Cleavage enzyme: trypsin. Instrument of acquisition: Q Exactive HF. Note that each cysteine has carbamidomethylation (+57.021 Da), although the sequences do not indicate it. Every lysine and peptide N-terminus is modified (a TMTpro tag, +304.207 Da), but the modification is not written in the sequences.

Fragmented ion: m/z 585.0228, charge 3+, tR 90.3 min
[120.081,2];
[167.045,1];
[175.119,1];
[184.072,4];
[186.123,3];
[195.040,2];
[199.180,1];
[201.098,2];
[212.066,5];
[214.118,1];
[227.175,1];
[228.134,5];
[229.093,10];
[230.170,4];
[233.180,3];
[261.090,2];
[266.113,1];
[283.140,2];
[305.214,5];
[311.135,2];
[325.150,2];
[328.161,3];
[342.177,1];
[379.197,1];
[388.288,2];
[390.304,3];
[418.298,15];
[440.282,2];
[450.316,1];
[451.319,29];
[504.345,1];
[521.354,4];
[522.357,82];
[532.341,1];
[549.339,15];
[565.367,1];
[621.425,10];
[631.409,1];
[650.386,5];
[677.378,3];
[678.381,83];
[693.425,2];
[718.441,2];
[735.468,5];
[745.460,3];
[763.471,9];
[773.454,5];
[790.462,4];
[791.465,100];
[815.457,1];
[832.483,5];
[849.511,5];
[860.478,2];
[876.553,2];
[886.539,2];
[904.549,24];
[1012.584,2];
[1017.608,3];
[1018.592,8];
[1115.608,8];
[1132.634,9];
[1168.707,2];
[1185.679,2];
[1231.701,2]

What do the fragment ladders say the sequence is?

For the precursor at m/z 585.0228 in charge state 3+, the neutral mass is 1752.047 Da.

y series, C-terminal end first, starting from the mass of water plus a proton (19.018):
y1 451.319: +432.301 = K(+304.21)
y2 522.357: +71.038 = A
y3 621.425: +99.068 = V
y4 735.468: +114.043 = N
y5 849.511: +114.043 = N
Last y -> MH+ (whole peptide): 903.54 = an unread stretch

From a start of one proton (1.007), the b ions read from the N-terminal end:
b1 418.298: +417.291 = L/I with the terminal +304.21
b2 549.339: +131.041 = M
b3 678.381: +129.042 = E
b4 791.465: +113.084 = L/I
b5 904.549: +113.084 = L/I
b6 1018.592: +114.043 = N
b7 1132.634: +114.042 = N
b8 1231.701: +99.067 = V
Beyond the last b ion, up to the whole peptide (MH+, less water): 503.34 = perhaps A + K(+304.21) (order unknown)

For the matched peptide, IMELINNVAK, the calculated mass is 1752.046 Da. Caveat: nothing in these steps tells L from I.

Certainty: 0.99
Matched peaks: 451.319 = y1, 522.357 = y2, 621.425 = y3, 735.468 = y4, 849.511 = y5, 418.298 = b1, 549.339 = b2, 678.381 = b3, 791.465 = b4, 904.549 = b5, 1018.592 = b6, 1132.634 = b7, 1231.701 = b8, 504.345 = y2-H2O, 718.441 = y4-NH3, 832.483 = y5-NH3, 773.454 = b4-H2O, 886.539 = b5-H2O, 1115.608 = b7-NH3, 390.304 = a1, 650.386 = a3, 763.471 = a4, 876.553 = a5, 186.123 = int. NV-CO, 199.180 = int. LI-CO, 201.098 = int. NN-CO, 214.118 = int. NV, 227.175 = int. LI, 228.134 = int. IN, 229.093 = int. NN, 261.090 = int. ME, 328.161 = int. NNV, 342.177 = int. INN, 305.214 = tag ion